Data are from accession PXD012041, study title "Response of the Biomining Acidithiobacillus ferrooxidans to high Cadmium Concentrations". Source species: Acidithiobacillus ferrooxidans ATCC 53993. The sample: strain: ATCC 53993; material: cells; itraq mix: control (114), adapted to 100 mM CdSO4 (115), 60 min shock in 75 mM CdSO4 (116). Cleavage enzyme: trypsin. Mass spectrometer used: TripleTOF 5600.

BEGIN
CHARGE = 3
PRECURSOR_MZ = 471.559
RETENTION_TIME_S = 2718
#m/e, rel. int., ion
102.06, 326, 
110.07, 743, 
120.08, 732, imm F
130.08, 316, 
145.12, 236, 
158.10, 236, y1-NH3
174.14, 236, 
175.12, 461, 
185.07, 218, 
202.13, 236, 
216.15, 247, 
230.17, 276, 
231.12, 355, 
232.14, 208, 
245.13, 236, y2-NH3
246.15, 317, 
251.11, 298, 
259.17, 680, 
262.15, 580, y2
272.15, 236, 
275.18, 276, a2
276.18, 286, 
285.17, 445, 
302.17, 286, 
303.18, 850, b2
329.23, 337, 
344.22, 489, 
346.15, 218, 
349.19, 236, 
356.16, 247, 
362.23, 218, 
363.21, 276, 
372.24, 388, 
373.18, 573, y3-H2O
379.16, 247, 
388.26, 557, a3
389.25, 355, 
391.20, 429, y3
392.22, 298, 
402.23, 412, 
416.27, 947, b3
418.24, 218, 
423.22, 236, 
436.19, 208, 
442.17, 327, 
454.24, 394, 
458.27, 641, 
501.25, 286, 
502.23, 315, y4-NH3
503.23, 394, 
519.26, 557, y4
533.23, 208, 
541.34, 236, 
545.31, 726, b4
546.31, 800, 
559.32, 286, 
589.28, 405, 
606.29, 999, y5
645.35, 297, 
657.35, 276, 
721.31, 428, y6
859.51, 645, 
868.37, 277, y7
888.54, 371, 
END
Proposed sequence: [+144.1021]-GTIEFDSQESR
Est. probability: 99%
Formula: C56[13C]3H93N16[15N]O23
Share of listed intensity explained: 35%
Bond coverage: 8 of 10
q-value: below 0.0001
Protein match: Ribonuclease R (vacB, B7JBZ2)
Observed mass: 1411.655 Da
Order not fixed by the main ion series: G1-T2, S10-R11